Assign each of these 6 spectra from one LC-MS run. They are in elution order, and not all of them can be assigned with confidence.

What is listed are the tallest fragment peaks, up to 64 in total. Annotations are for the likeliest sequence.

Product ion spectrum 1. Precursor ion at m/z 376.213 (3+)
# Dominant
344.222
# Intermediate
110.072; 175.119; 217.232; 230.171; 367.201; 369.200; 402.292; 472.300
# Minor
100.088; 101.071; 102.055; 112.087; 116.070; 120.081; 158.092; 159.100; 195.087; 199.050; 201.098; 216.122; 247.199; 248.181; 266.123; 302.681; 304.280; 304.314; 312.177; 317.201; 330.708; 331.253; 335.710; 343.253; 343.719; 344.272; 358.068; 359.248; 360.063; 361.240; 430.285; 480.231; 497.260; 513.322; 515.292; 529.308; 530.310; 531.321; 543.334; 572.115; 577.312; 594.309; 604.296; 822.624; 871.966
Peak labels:
175.119  y1
312.177  y2
369.200  y3
497.260  y4
343.253  b1
472.300  b2
543.334  b3
158.092  y1-NH3
480.231  y4-NH3
101.071  imm(Q)
102.055  imm(E)
110.072  imm(H)
112.087  imm(R-NH3)
230.171  cleaved tag
Possible identities:
- (tmt)-LEASQGHR | 95%
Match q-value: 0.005
Source protein: Cyclin-T1 (Ccnt1, A0ABK0LWR1)
Order not fixed by the main ion series: none

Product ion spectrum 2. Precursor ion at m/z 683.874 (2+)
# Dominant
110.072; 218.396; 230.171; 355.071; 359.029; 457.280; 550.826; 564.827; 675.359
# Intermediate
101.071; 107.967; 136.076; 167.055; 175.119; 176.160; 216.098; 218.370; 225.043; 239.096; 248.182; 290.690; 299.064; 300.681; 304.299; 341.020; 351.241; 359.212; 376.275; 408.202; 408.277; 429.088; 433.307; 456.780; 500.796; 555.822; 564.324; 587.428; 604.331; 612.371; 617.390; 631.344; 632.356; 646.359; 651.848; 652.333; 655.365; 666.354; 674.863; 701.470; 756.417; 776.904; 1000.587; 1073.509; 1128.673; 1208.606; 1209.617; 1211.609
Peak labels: no ion series assigned
Possible identities: unidentified

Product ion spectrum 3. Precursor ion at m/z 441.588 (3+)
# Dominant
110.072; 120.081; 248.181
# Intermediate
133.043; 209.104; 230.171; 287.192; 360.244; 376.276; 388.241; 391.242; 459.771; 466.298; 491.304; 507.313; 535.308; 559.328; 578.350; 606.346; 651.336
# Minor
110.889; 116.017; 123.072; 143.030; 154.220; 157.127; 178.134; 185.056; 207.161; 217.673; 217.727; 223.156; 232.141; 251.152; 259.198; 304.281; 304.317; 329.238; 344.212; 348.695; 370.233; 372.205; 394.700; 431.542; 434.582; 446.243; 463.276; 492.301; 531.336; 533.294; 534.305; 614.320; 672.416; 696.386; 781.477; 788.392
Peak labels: no ion series assigned
Possible identities: not identified

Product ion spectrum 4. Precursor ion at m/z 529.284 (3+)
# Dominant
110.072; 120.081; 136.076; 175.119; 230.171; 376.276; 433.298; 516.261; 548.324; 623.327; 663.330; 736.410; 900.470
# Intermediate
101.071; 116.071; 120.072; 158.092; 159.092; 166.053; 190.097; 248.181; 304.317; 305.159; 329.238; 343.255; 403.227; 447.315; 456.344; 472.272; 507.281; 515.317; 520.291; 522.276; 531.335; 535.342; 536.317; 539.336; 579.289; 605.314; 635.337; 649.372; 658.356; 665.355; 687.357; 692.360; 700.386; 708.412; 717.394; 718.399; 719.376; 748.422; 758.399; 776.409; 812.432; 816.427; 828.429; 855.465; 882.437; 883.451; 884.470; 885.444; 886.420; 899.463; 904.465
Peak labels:
175.119  y1
403.227  y3
687.357  y5
758.399  y6
329.238  b1
515.317  b2
700.386  b4
158.092  y1-NH3
522.276  y4-H2O
101.071  imm(Q)
110.072  imm(H)
120.081  imm(F)
159.092  imm(W)
230.171  cleaved tag
Possible identities:
- (tmt)-VWQGQAFHLDR | 50%

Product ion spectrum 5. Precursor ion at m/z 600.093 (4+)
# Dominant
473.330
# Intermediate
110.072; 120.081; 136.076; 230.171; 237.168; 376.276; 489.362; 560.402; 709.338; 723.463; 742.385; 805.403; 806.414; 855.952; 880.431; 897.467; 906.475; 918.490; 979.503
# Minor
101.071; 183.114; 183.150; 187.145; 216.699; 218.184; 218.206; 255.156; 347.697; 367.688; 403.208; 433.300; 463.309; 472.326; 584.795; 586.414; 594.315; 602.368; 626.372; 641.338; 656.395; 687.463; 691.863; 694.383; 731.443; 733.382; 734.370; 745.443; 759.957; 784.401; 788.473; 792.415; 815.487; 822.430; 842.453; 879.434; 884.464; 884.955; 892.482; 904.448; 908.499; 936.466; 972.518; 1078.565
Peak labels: no ion series assigned
Possible identities: none found

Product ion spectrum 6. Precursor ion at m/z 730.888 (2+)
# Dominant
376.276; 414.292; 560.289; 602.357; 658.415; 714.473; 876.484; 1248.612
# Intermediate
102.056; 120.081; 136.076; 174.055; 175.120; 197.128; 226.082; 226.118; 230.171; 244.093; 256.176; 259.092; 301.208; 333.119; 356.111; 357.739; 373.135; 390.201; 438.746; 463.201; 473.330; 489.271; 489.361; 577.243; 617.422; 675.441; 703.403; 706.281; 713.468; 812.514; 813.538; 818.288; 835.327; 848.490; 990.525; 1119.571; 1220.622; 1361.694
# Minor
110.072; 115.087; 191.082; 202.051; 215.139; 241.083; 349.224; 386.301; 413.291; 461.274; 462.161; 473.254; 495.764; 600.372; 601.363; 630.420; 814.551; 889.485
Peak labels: no ion series assigned
Possible identities: unassigned

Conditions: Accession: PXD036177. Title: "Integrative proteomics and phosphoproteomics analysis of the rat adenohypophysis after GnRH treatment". Material from Rattus norvegicus was analysed. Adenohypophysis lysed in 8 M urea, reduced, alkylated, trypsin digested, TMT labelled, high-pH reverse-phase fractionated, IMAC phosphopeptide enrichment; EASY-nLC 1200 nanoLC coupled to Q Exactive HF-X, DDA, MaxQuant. Proteolysis: trypsin. Precursor fragmentation: HCD.